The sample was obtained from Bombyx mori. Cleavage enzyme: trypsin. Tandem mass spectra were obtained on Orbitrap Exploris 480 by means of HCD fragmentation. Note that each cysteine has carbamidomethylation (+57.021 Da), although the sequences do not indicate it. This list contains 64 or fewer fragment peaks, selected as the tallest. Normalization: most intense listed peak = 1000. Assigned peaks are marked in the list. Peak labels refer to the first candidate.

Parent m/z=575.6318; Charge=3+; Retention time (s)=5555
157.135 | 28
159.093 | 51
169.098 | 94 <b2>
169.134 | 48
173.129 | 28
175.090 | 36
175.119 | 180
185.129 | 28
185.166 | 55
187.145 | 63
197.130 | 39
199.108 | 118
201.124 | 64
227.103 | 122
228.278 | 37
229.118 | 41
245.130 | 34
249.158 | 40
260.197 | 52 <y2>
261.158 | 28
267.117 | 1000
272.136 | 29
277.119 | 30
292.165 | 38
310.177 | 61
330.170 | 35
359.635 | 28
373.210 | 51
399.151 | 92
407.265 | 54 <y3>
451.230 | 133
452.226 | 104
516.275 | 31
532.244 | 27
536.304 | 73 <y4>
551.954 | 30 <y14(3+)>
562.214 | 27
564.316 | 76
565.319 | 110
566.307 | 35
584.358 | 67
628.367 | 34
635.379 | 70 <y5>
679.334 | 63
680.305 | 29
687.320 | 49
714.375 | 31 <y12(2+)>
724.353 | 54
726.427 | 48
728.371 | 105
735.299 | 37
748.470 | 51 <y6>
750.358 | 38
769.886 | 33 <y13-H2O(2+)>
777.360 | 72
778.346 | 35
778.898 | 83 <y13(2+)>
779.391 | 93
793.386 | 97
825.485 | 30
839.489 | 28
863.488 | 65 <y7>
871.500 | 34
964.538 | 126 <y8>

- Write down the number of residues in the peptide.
  Its length is 15 residues.

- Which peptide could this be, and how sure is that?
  {"APEGDYKTDLVEFLK": "99%"}